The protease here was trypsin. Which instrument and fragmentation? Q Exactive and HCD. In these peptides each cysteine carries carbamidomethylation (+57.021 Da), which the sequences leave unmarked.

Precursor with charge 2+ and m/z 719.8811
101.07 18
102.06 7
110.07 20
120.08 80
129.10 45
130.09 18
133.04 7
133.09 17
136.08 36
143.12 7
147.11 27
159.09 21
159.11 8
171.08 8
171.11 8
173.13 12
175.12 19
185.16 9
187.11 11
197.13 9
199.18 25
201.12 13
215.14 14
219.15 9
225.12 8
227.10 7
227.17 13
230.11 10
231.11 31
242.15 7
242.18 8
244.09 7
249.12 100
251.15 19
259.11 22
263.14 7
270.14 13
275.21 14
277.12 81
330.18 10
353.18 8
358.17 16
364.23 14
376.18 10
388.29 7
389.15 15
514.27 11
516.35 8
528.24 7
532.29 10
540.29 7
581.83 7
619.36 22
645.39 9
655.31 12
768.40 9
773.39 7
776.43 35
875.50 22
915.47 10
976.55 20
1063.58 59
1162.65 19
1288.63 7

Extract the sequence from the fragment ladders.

Precursor (2+) at m/z 719.8811: neutral mass 1437.748 Da.

y series (read from the C-terminus; start 19.018, water plus a proton):
y1 147.11: +128.09 = K
y2 275.21: +128.10 = K
y3 388.29: +113.08 = L/I
y4 516.35: +128.06 = Q
y5 645.39: +129.04 = E
y6 776.43: +131.04 = M
y7 875.50: +99.07 = V
y8 976.55: +101.05 = T
y9 1063.58: +87.03 = S
y10 1162.65: +99.07 = V
Interval from the last y ion to the full peptide (MH+): 276.10 = a mass that would fit E + F

b ions read from the N-terminal end; the starting point is a proton (1.007):
b2 277.12: +276.11 = a mass that would fit E + F
b3 376.18: +99.06 = V

Putting the steps together: [276.11]VSTVMEQLKK. This is not a full sequence. L stands for leucine or isoleucine, which have the same mass.

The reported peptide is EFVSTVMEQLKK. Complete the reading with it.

EF accounts for the 276.11 gap (calc. 276.111).
Its calculated mass is 1437.754 Da, and the precursor gives 1437.748.

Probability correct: 99%
Annotation: 147.11 y(1) | 275.21 y(2) | 388.29 y(3) | 516.35 y(4) | 645.39 y(5) | 776.43 y(6) | 875.50 y(7) | 976.55 y(8) | 1063.58 y(9) | 532.29 y(9)++ | 1162.65 y(10) | 581.83 y(10)++ | 277.12 b(2) | 376.18 b(3) | 129.10 y(1)-H2O | 130.09 y(1)-NH3 | 259.11 b(2)-H2O | 358.17 b(3)-H2O | 102.06 a(1) | 249.12 a(2) | 159.11 int VS-CO | 173.13 int TV-CO | 187.11 int VS | 201.12 int TV | 242.15 int QL | 242.18 int LK | 389.15 int MEQ | 101.07 Imm-Q | 120.08 Imm-F